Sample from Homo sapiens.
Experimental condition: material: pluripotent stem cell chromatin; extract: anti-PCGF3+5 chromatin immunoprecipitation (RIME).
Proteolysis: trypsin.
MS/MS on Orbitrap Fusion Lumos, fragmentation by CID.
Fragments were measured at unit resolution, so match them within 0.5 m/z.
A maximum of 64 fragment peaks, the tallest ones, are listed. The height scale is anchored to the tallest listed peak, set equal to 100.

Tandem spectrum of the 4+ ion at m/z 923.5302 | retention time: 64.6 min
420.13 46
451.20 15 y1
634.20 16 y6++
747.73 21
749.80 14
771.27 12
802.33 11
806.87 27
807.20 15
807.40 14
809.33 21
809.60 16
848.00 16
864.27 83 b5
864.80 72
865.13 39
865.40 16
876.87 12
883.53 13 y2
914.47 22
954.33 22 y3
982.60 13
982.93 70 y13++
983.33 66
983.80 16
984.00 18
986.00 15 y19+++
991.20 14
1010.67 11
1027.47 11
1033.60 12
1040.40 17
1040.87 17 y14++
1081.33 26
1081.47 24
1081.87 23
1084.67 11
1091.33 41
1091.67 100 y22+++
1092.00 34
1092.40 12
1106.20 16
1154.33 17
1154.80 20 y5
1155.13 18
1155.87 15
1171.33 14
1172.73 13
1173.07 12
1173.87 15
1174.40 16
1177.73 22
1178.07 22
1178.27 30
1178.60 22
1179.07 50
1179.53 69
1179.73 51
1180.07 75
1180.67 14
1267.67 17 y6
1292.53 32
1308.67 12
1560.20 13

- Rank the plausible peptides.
  (tmtpro)-NGFIQSLK(tmtpro)DDPSQSANLLAEAK(tmtpro)K(tmtpro) - near certain

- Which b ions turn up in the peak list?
  b5.

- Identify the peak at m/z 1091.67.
  mz=1091.67; ion=y22+++; description=the last 22 residues (GFIQSLKDDPSQSANLLAEAKK), charge 3+